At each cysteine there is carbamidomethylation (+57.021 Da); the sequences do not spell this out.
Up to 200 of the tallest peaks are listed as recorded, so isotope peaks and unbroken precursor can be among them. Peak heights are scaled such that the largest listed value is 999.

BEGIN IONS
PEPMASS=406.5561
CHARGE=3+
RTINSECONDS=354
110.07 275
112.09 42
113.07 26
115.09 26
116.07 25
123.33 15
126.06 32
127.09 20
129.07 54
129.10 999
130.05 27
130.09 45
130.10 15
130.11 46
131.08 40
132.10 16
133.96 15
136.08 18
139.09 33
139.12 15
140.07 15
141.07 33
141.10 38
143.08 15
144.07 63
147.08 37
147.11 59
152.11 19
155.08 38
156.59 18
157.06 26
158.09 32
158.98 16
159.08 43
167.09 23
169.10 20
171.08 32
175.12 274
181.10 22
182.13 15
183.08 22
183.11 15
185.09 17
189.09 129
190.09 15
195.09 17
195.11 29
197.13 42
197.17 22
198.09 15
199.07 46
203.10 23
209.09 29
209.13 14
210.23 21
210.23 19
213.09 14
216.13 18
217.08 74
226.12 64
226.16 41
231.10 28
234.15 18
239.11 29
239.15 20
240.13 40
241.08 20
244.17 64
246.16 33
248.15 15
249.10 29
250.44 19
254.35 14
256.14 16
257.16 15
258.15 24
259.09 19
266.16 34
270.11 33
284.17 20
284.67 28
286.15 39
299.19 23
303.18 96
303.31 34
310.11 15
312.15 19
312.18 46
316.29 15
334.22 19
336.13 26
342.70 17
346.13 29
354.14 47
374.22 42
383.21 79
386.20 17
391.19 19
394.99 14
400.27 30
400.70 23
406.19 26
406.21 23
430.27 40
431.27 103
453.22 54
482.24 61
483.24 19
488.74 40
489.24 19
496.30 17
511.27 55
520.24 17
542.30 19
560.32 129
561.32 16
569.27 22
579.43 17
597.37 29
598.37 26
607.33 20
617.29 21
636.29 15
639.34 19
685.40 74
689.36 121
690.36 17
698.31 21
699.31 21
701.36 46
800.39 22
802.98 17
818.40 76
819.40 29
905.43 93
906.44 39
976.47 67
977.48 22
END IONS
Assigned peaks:
- R-NH3 immonium, 112.09
- y1-NH3+, 158.09
- y1+, 175.12
- y2-NH3+, 286.15
- y2+, 303.18
- int(SEE), 346.13
- int(EKQ), 386.20
- y6-H2O++, 400.70
- y3+, 431.27
- y7++, 453.22
- y8++, 488.74
- y8++ M+1, 489.24
- y4-H2O+, 542.30
- y4+, 560.32
- y4+ M+1, 561.32
- y5+, 689.36
- y5+ M+1, 690.36
- y6-H2O+, 800.39
- y6+, 818.40
- y6+ M+1, 819.40
- y7+, 905.43
- y7+ M+1, 906.44
- y8+, 976.47
- y8+ M+1, 977.48
Plausible peptides: {"LKASEEEKQR": "99%"}
Formula: C50H88N16O19 | Calculated monoisotopic mass: 1216.6412 Da | Precursor mass error: +4.4 ppm | Matched intensity: 24% | Backbone bonds with an ion: 8 of 9 | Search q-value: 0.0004 | Protein: Coiled-coil domain-containing protein 91 (Ccdc91, Q9D8L5) | Organism: Mus musculus | Residues whose order the peaks leave open: L1-K2

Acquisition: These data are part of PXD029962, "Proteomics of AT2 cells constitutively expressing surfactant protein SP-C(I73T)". Organism(s): Mus musculus. Conditions of this sample: strain: C57BL/6J; material: isolated lung alveolar type 2 cells; genotype: wild type (WT/CreERT). Proteolysis: trypsin. Acquisition: HCD on Q Exactive HF.